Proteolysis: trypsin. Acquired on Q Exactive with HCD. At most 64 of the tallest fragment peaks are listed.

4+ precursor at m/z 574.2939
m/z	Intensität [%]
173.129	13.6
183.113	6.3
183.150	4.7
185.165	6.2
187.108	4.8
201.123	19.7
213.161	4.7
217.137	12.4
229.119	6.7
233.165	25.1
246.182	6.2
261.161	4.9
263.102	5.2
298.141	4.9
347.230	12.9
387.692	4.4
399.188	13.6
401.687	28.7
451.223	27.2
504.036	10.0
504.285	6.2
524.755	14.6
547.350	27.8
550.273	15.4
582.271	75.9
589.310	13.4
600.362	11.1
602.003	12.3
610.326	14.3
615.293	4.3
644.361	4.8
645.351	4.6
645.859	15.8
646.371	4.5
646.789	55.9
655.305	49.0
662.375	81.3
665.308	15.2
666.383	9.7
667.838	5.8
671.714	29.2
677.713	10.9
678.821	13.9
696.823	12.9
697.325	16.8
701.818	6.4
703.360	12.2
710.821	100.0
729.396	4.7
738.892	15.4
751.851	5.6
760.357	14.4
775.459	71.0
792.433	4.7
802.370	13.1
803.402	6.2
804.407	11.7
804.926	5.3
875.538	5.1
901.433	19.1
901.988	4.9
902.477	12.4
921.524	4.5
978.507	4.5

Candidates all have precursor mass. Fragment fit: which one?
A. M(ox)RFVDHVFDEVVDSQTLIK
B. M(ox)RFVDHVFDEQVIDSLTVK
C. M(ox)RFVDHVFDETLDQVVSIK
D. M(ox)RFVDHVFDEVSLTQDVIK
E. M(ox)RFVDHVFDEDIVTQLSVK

M(ox)RFVDHVFDEQVIDSLTVK, choice B. Per candidate, the matched b and y ions number 9 for A, 15 for B, 11 for C, 9 for D and 10 for E.

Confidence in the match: confident, 99%
Peak identities: b11^2 at 710.82 | y6 at 662.38 | b9^2 at 582.27 | y7 at 775.46 | b10^2 at 646.79 | b6^2 at 401.69 | y5 at 547.35 | b7^2 at 451.22 | internal-SL at 201.12 | b7 at 901.43 | b5 at 665.31 | b8^2 at 524.76 | b12^2 at 760.36 | internal-SL-28 at 173.13 | b6 at 802.37 | y3 at 347.23 | internal-ID at 229.12 | b11-18^2 at 701.82 | internal-SL-18 at 183.11 | y2 at 246.18 | internal-VI-28 at 185.17 | b12-17^2 at 751.85 | internal-FD at 263.10 | y6-18 at 644.36 | internal-VI at 213.16 | y6-17 at 645.35